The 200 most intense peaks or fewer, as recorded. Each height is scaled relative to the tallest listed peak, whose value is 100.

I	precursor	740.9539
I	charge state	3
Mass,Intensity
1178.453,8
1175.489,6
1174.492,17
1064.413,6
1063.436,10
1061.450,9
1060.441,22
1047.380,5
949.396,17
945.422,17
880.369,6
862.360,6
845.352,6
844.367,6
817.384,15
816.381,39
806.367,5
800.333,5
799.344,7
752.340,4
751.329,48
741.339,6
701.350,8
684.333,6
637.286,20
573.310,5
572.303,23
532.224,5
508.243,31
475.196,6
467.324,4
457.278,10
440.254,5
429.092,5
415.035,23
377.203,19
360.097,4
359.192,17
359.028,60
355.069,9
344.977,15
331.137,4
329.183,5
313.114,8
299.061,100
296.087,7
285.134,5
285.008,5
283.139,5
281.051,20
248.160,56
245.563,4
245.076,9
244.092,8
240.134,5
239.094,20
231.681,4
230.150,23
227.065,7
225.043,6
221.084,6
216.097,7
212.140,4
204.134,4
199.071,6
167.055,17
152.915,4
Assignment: KTNLDEDEDNS[Phospho]ENEMETK [very high]
Modified residues: phosphorylation on S11 | Order taken from the database: K1-T2, N3-L4, T17-K18
Peak identities:
248.160  y2
751.329  y6
816.381  b7
508.243  y4
572.303  b5
230.150  b2
1060.441  b9
637.286  y5
377.203  y3
949.396  y8-H3PO4
1174.492  b10
945.422  b8
359.192  y3-H2O
817.384  b7 iso1
1063.436  y9-H3PO4
457.278  b4
245.076  int(DE)
1061.450  b9 iso1
1178.453  y10-H3PO4
244.092  int(EN)
701.350  b6
216.097  int(TN)
227.065  int(DE-H2O)
799.344  b7-NH3
475.196  y8-H3PO4²⁺
880.369  y7
1175.489  b10 iso1
862.360  y7-H2O
532.224  y9-H3PO4²⁺
573.310  b5 iso1
329.183  int(TNL)
440.254  b4-NH3
1047.380  y8
212.140  b2-H2O
752.340  y6 iso1

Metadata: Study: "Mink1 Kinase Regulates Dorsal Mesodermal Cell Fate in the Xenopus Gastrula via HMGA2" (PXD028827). The sample was obtained from Xenopus tropicalis. The sample: material: whole embryo lysate, soluble fraction; genotype: wild type; treatment: uninjected control; time: stage 10. Data were collected on LTQ Orbitrap Elite.